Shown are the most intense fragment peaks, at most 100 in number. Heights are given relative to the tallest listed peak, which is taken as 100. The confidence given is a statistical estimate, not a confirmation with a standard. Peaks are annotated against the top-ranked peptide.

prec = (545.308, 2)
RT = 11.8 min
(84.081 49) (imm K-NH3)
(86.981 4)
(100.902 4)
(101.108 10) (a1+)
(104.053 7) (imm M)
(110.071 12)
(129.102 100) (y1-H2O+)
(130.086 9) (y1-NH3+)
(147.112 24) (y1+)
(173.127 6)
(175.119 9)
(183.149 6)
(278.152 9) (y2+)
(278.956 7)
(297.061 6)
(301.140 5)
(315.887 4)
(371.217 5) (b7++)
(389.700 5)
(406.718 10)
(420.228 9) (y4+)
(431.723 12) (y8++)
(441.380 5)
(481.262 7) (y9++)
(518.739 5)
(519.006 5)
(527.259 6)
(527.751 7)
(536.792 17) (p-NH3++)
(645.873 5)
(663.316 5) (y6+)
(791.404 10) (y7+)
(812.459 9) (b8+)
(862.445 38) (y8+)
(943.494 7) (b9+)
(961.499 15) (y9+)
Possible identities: {"KVAKQDAAMK": 0.99}
Formula: C46H84N14O14S
Calculated monoisotopic mass: 1088.6012 Da
Share of listed intensity explained: 76%
Bond coverage: 8 of 9
Source protein: Double-stranded RNA-specific adenosine deaminase (ADAR, P55265)
Residues: 555-564
Organism: Homo sapiens
Neutral mass: 1088.601 Da
Order taken from the database: Q5-D6

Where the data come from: The study covers Homo sapiens and Mus musculus. The proteins had been digested by trypsin. Acquisition instrument: Q Exactive.